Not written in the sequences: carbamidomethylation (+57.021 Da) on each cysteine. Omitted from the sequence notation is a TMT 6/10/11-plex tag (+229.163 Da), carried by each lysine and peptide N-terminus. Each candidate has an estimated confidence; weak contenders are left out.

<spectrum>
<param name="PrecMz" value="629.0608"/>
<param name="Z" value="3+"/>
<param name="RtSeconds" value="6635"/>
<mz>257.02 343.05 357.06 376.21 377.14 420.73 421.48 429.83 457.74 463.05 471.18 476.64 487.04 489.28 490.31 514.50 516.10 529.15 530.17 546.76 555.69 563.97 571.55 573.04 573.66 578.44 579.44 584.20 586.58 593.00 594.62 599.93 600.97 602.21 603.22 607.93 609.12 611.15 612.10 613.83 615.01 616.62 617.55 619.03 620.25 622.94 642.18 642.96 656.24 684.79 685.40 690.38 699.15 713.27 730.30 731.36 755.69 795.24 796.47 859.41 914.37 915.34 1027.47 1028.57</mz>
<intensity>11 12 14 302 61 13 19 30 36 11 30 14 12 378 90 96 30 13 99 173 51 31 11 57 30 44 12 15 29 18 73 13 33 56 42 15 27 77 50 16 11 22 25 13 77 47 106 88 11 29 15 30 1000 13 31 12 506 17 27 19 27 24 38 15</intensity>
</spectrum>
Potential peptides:
1) WALSNLLQQLLK: 0.99
Modifications: only the fixed ones
Elemental formula: C83[13C]8H151N19[15N]2O21
Mass error: +0.2 ppm
Cleavages seen: 6 of 11
Taxon: Mus musculus
Observed mass: 1884.161 Da
Peak assignments:
mz,ion
376.21,y1
489.28,y2
602.21,y3
730.30,y4
429.83,y5(2+)
914.37,b6
457.74,b6(2+)
1027.47,b7
514.50,b7(2+)
578.44,b8(2+)
642.18,b9(2+)
699.15,b10(2+)
755.69,b11(2+)
471.18,y2-H2O
377.14,y1+i
490.31,y2+i
731.36,y4+i
1028.57,b7+i

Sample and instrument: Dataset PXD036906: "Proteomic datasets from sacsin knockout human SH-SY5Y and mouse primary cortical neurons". The biological source of the sample is Mus musculus. The protein sample was treated with trypsin for digestion. Spectra were acquired by CID fragmentation. The fragment scans are low resolution (about ±0.5 m/z).